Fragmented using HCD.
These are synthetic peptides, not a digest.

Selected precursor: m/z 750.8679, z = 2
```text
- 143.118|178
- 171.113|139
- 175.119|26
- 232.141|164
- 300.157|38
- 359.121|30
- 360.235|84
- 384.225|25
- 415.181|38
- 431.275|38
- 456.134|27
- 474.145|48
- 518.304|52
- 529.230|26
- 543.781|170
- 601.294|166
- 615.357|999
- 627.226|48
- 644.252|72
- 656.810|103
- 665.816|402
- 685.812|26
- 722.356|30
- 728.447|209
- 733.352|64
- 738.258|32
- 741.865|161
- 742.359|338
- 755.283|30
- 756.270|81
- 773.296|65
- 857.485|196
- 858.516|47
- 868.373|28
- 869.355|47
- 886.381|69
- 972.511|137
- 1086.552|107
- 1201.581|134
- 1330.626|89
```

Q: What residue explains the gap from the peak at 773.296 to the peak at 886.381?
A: The separation is 113.085, consistent with leucine or isoleucine (L/I) at residue mass 113.084.

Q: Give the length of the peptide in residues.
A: Number of residues: 14.

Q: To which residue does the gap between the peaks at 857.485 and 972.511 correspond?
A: Observed 115.026, residue mass 115.027, matched to aspartate (D).

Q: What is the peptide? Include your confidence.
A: GIEDNDELPSAKGR
Probability correct: 99%

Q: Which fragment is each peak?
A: 143.118 = a2, 171.113 = b2, 175.119 = y1, 232.141 = y2, 300.157 = b3, 359.121 = int EDN, 360.235 = y3, 384.225 = int PSAK, 415.181 = b4, 431.275 = y4, 474.145 = int EDND, 518.304 = y5, 529.230 = b5, 543.781 = y10²⁺, 601.294 = y11²⁺, 615.357 = y6, 627.226 = b6-NH3, 644.252 = b6, 656.810 = y12-H2O²⁺, 665.816 = y12²⁺, 722.356 = y13²⁺, 728.447 = y7, 741.865 = precursor-H2O²⁺, 742.359 = precursor-NH3²⁺, 755.283 = b7-H2O, 756.270 = b7-NH3, 773.296 = b7, 857.485 = y8, 868.373 = b8-H2O, 869.355 = b8-NH3, 886.381 = b8, 972.511 = y9, 1086.552 = y10, 1201.581 = y11, 1330.626 = y12

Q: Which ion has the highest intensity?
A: The ion y6 accounts for m/z 615.357: the last 6 residues (PSAKGR), charge 1+.

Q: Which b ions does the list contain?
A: b2, b3, b4, b5, b6, b7 and b8.

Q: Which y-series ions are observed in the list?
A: y1, y2, y3, y4, y5, y6, y7, y8, y9, y10, y11, y12 and y13.

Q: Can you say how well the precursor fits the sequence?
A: From the calculated m/z, 750.8681, an error of -0.2 ppm follows.